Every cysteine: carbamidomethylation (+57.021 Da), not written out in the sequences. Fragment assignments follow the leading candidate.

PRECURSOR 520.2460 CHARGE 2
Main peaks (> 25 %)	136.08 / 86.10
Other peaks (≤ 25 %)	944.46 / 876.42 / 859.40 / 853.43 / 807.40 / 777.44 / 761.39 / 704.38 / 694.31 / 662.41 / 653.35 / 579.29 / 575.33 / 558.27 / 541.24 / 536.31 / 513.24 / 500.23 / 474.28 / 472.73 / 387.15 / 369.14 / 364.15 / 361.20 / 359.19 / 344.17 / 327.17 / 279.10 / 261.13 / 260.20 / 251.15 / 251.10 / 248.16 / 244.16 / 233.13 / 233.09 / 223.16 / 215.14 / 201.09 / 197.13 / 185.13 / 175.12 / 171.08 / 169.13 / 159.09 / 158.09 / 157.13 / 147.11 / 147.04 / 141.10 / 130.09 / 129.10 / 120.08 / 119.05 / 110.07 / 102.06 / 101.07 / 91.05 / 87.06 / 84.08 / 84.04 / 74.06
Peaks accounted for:
y1+	175.12
y2+	361.20
y3+	474.28
y4+	575.33
y5+	704.38
y6+	761.39
y7+	876.42
b2+	279.10
y1-NH3+	158.09
y2-NH3+	344.17
a2+	251.10
internal TI-H2O	197.13
internal TI	215.14
imm(T)	74.06
imm(E-H2O)	84.04
imm(L/I)	86.10
imm(E)	102.06
imm(Y)	136.08
imm(W)	159.09
Matches:
#1 YDGETIWR (0.99)
Modifications: none; Chemical formula: C47H66N12O15; Calculated mass: 1038.4771 Da; Precursor mass error: +0.4 ppm; Matched intensity: 50%; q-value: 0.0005; Precursor neutral mass: 1038.477 Da; Order not shown by the fragments: none

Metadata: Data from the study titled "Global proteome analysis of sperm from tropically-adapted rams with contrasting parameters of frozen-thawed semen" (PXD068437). Origin (species): Ovis aries. Experimental condition: strain: hair sheep. Proteins were cut into peptides with trypsin. The instrument in this experiment was Q Exactive Plus.